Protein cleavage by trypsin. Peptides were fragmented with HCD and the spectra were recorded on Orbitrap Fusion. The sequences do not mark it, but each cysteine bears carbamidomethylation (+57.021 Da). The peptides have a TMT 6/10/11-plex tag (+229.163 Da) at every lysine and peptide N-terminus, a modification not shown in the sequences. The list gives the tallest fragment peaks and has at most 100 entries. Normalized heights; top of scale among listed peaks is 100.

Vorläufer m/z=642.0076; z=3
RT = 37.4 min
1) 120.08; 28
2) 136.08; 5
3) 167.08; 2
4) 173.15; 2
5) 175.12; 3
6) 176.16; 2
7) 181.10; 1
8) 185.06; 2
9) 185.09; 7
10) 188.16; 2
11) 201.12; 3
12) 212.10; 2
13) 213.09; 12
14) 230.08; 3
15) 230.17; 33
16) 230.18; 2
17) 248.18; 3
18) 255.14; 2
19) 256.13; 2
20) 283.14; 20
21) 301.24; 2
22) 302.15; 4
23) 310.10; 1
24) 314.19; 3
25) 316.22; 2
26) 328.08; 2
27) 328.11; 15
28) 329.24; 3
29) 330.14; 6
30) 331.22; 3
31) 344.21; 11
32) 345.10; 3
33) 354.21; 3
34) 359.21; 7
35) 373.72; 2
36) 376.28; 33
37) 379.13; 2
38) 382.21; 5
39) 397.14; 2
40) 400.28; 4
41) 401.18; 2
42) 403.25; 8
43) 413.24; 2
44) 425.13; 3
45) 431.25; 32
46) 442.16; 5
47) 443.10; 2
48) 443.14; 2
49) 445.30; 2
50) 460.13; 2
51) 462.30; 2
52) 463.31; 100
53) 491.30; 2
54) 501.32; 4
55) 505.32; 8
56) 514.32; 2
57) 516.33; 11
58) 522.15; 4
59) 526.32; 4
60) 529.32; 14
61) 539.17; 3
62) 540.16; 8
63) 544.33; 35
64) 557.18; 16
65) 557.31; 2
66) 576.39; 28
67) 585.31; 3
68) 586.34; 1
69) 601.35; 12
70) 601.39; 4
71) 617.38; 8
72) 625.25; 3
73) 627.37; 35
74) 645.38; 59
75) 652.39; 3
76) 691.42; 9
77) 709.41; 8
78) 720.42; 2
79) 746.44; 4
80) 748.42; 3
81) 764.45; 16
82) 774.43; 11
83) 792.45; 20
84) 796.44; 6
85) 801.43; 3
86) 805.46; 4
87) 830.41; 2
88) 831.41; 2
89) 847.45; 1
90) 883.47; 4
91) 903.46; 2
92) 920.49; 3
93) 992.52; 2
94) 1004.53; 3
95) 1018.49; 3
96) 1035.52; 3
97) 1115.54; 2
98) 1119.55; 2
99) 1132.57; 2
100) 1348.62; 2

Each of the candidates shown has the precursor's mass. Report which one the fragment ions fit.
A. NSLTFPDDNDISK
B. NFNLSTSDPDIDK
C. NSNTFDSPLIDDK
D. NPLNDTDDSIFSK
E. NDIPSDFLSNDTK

Option A, NSLTFPDDNDISK. Ion matches (b and y): 16 for A, 4 for B, 4 for C, 3 for D and 3 for E.

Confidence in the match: 0.99
Peak labels: imm. F = 120.08, int. PD-CO = 185.09, int. SL = 201.12, int. PD = 213.09, int. DN = 230.08, cleaved tag = 230.17, a1 = 316.22, int. PDD = 328.11, b1 = 344.21, int. DDN = 345.10, y1 = 376.28, a2 = 403.25, b2-H2O = 413.24, b2 = 431.25, int. PDDN = 442.16, y2-H2O = 445.30, int. DDND = 460.13, y2 = 463.31, a3 = 516.33, b3-H2O = 526.32, b3 = 544.33, int. PDDND = 557.18, y3 = 576.39, a4 = 617.38, b4-H2O = 627.37, b4 = 645.38, y4 = 691.42, a5 = 764.45, b5-H2O = 774.43, b5 = 792.45, y5 = 805.46, y6-NH3 = 903.46, y6 = 920.49, b7 = 1004.53, y7-NH3 = 1018.49, y7 = 1035.52, y8-NH3 = 1115.54, b8 = 1119.55, y8 = 1132.57, b10 = 1348.62